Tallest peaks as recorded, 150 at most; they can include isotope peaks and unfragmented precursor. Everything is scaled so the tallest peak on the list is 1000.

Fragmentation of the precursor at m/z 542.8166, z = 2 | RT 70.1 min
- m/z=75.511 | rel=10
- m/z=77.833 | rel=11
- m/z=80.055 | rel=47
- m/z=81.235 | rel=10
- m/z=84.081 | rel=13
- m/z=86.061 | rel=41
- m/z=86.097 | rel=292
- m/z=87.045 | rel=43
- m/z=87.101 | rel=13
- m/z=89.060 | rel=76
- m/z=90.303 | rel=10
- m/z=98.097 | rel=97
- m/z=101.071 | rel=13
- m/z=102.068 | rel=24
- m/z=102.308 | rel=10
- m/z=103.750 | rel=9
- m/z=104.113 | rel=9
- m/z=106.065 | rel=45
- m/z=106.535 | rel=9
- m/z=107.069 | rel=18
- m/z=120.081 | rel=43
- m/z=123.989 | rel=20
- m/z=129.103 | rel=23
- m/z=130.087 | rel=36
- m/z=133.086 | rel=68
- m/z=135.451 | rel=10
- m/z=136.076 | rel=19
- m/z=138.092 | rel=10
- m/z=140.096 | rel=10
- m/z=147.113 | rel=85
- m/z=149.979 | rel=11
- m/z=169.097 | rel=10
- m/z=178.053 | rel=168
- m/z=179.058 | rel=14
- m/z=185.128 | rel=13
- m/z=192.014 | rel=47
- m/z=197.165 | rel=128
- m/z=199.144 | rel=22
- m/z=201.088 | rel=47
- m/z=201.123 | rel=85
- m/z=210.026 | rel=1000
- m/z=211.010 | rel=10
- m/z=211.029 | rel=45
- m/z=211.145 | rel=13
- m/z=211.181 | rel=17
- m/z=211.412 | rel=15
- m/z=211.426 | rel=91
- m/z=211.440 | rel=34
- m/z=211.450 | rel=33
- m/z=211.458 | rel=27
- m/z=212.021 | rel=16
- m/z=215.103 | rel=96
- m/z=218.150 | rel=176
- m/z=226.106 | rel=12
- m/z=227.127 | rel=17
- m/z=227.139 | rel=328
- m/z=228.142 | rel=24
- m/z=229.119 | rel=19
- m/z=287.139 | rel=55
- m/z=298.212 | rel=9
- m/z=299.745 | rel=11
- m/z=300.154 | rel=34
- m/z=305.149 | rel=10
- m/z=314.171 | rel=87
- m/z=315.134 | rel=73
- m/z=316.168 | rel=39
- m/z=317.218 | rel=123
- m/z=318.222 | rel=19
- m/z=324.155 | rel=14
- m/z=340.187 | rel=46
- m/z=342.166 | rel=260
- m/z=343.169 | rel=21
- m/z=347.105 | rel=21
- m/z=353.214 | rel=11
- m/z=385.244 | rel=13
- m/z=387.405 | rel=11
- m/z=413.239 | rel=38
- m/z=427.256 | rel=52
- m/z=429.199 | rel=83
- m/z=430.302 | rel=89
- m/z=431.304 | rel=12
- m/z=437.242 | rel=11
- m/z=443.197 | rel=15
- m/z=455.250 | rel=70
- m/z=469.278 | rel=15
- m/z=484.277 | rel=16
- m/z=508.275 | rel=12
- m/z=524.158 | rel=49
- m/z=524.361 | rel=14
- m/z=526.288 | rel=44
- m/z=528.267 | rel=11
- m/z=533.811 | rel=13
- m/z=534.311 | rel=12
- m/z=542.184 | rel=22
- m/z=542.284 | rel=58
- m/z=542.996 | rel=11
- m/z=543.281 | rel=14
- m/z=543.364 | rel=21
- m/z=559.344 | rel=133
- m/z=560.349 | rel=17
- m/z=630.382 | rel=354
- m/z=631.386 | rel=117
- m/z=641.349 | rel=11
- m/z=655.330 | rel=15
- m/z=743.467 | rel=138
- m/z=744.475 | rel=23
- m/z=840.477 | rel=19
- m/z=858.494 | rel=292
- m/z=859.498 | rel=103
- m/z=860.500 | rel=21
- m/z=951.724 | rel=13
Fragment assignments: {"147.11": "y1 +K", "218.15": "y2 +A", "317.22": "y3 +V", "430.30": "y4 +I", "559.34": "y5 +E", "630.38": "y6 +A", "743.47": "y7 +L", "858.49": "y8 +D", "227.14": "b2 +[Formyl]-VV", "342.17": "b3 +D", "455.25": "b4 +L", "526.29": "b5 +A", "655.33": "b6 +E", "129.10": "y1-H2O", "130.09": "y1-NH3", "201.12": "y2-NH3", "840.48": "y8-H2O", "324.16": "b3-H2O", "437.24": "b4-H2O", "508.28": "b5-H2O", "199.14": "a2", "314.17": "a3", "427.26": "a4", "533.81": "precursor-H2O 2+", "185.13": "int(LA)", "201.09": "int(AE)", "215.10": "int(VD)", "229.12": "int(DL)", "300.15": "int(DLA)", "413.24": "int(AEIV)", "429.20": "int(DLAE)", "84.08": "Imm-K-NH3", "86.10": "Imm-L/I", "87.10": "Imm-L/I M+1", "228.14": "b2 M+1", "318.22": "y3 M+1", "343.17": "b3 M+1", "431.30": "y4 M+1", "534.31": "precursor-H2O 2+ M+1", "560.35": "y5 M+1", "631.39": "y6 M+1", "744.48": "y7 M+1", "859.50": "y8 M+1", "860.50": "y8 M+2"}
Match: [Formyl]-VVDLAEIVAK
Match confidence: 75%
Lower-ranked matches: anything else, 25%
Neutral mass: 1083.619 Da

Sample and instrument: The sample originates from Synechocystis sp. PCC 6803 substr. GT-I. Experimental condition: strain: PCC 6803 substrain GT-I; material: cells; medium: BG-11; setting: turbidostat photobioreactor, artificial day-night light regime, 7% CO2. Proteins were proteolysed with trypsin. Tandem mass spectra were obtained on Q Exactive HF by means of HCD fragmentation.